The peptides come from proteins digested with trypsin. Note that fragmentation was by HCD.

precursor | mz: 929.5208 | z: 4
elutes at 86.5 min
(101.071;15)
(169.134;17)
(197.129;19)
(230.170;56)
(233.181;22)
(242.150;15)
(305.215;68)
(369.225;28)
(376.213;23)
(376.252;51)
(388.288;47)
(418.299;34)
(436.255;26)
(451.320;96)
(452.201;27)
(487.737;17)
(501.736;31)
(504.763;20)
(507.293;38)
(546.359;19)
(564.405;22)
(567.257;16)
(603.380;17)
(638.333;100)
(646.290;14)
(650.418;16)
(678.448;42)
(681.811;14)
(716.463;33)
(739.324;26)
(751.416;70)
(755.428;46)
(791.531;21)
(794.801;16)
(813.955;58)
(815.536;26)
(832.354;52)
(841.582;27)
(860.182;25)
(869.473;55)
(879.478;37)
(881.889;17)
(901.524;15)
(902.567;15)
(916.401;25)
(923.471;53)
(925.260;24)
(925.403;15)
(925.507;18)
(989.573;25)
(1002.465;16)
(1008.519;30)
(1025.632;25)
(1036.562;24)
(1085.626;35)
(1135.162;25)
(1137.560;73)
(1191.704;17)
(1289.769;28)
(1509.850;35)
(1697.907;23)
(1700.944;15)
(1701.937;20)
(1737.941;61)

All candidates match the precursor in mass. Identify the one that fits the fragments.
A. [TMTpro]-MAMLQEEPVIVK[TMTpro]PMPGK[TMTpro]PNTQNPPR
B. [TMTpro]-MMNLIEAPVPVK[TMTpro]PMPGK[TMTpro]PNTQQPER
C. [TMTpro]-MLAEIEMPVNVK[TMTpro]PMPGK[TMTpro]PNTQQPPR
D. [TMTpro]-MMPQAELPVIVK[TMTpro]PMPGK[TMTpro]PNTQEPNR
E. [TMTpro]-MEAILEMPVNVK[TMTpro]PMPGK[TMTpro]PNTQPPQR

A: [TMTpro]-MAMLQEEPVIVK[TMTpro]PMPGK[TMTpro]PNTQNPPR. The matched b and y ions number 20 for A, 2 for B, 3 for C, 1 for D and 2 for E.

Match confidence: secure, 99%
Peaks accounted for: {"369.225": "y3+", "923.471": "y8+", "1509.850": "y11+", "755.428": "y11++", "1737.941": "y13+", "869.473": "y13++", "1085.626": "y14++", "1135.162": "y15++", "1191.704": "y16++", "794.801": "y16+++", "1289.769": "y18++", "860.182": "y18+++", "436.255": "b1+", "507.293": "b2+", "638.333": "b3+", "751.416": "b4+", "879.478": "b5+", "1008.519": "b6+", "1137.560": "b7+", "989.573": "b12++", "925.260": "parent-NH3++++", "169.134": "PV-CO internal", "197.129": "PV internal", "242.150": "LQ internal", "841.582": "PVIVK[TMTpro] internal", "101.071": "immonium Q", "305.215": "intact tag", "925.507": "parent-NH3++++ isotope"}